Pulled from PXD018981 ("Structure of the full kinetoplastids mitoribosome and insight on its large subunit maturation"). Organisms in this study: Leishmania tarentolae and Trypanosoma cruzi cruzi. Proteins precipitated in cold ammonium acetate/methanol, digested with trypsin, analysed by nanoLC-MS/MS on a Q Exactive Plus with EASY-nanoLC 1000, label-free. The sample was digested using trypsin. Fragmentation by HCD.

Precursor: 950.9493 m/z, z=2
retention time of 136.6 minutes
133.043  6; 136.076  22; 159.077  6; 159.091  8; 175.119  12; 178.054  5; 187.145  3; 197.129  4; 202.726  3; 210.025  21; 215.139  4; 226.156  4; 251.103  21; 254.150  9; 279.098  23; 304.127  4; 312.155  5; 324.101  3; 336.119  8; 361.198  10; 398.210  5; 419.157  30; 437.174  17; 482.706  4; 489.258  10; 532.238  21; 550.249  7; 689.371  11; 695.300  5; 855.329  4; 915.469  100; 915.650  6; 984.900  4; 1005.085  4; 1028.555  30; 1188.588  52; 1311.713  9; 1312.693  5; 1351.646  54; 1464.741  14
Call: DYGTLYC(+57.02)LPESLQWR 99%
Formula: C86H125N21O26S
Calculated mass: 1899.8825 Da
Stretches of unproven order: D1-Y2, P9-E10, S11-L12
Assigned peaks: y7 at 915.469; y10 at 1351.646; y9 at 1188.588; y8 at 1028.555; b4-H2O at 419.157; b2 at 279.098; Y immonium at 136.076; a2 at 251.103; b5-H2O at 532.238; y11 at 1464.741; y1 at 175.119; y5 at 689.371; y2 at 361.198; y3 at 489.258; b3 at 336.119; W immonium at 159.091; b5 at 550.249; internal GT at 159.077; C(cam) immonium at 133.043; b6-H2O at 695.300; b7-H2O at 855.329; internal TL at 215.139; internal TL-H2O at 197.129; internal YC(+57.02) at 324.101; internal TL-CO at 187.145